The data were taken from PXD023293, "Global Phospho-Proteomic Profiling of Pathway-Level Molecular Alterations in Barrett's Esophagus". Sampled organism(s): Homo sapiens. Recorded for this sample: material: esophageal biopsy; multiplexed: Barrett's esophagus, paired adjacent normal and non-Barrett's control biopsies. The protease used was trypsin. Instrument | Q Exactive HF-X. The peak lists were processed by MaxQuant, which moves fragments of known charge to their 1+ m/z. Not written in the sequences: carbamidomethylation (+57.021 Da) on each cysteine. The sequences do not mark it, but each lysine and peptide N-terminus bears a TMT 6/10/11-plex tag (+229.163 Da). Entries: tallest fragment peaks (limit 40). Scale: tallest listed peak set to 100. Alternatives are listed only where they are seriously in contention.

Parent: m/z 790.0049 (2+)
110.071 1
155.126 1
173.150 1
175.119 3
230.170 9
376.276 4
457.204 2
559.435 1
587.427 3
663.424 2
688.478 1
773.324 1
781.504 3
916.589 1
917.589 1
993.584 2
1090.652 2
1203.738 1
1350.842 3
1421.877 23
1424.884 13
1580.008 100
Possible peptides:
1. KTVESSLK (90%)
PTMs: only the fixed ones | Formula: C62[13C]12H130N13[15N]3O20 | Precursor mass error: -0.5 ppm | Intensity explained: 15% | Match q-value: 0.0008 | Neutral mass: 1577.995 Da | Residues whose order the peaks leave open: V3-E4
Ions assigned: y1 (376.276), y4 (663.424), b1 (587.427), b2 (688.478), b4 (916.589), b6 (1090.652), b7 (1203.738), a1 (559.435), cleaved tag (230.170), b4 iso1 (917.589)